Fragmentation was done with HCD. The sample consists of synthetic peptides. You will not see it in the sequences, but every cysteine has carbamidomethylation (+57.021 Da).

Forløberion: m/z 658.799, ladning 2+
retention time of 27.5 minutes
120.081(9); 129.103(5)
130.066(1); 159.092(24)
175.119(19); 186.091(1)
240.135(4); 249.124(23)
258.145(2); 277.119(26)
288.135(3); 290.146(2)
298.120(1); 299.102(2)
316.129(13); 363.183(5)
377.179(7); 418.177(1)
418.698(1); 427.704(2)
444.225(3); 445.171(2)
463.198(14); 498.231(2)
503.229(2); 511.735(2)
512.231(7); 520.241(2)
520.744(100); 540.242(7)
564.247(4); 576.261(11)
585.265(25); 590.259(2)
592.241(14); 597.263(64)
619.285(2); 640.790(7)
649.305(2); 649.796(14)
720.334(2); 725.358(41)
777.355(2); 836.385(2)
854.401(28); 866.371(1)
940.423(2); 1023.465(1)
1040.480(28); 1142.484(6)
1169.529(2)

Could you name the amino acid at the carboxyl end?
Arginine, i.e. R.

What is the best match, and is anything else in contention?
  FEWEKGYSDR, probability 99%

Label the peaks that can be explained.
  120.081 immonium F
  159.092 immonium W
  175.119 y1
  240.135 EK-H2O internal
  249.124 a2
  258.145 EK internal
  277.119 b2
  288.135 EW-CO internal
  290.146 y2
  298.120 EW-H2O internal
  316.129 EW internal
  363.183 y6²⁺
  377.179 y3
  418.698 y7-H2O²⁺
  427.704 y7²⁺
  444.225 WEK internal
  445.171 EWE internal
  463.198 b3
  511.735 y8-H2O²⁺
  512.231 y8-NH3²⁺
  520.744 y8²⁺
  540.242 y4
  564.247 a4
  576.261 y9-H2O²⁺
  585.265 y9²⁺
  592.241 b4
  597.263 y5
  649.796 parent-H2O²⁺
  720.334 b5
  725.358 y6
  777.355 b6
  836.385 y7-H2O
  854.401 y7
  940.423 b7
  1040.480 y8
  1142.484 b9
  1169.529 y9

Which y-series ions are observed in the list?
y1, y2, y3, y4, y5, y6, y7, y8 and y9.

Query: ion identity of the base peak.
The ion at m/z 520.744 is y8²⁺, corresponding to the last 8 residues (WEKGYSDR), charge 2+.